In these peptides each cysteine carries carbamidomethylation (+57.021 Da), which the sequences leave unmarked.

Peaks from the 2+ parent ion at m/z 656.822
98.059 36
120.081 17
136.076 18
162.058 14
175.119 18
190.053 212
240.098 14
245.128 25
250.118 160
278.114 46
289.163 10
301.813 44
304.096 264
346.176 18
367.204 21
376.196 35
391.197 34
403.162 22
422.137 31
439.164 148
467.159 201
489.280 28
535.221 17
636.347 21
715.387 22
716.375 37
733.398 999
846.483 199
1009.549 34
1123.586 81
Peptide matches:
1) [+42.0106]-M[+15.9949]NYIPFLSGGR 99%
Mods: acetylation on the N-terminus and oxidation on M1
Calculated monoisotopic mass: 1311.6282 Da
Explained intensity: 95%
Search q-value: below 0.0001
Protein's organism: Sordaria macrospora
Order taken from the database: none
Peak identities: 120.081 imm. F, 136.076 imm. Y, 162.058 a1, 175.119 y1, 190.053 b1, 240.098 b2-CH4SO, 245.128 internal-PF, 250.118 internal-NY-CO, 278.114 internal-NY, 289.163 y3, 304.096 b2, 367.204 y7 2+, 376.196 y4, 391.197 internal-NYI, 403.162 b3-CH4SO, 439.164 a3, 467.159 b3, 489.280 y5, 636.347 y6, 715.387 y7-H2O, 716.375 y7-NH3, 733.398 y7, 846.483 y8, 1009.549 y9, 1123.586 y10

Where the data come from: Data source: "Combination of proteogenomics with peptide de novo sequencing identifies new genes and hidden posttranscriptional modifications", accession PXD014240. The analysed material came from Sordaria macrospora. Experimental condition: strain: R19027 (wild type); genotype: wild type; genome: PRJNA391581; material: mycelium; time: 7 days; medium: BMM liquid medium; method: trypsin digestion, pH 8. Proteins were proteolysed with trypsin.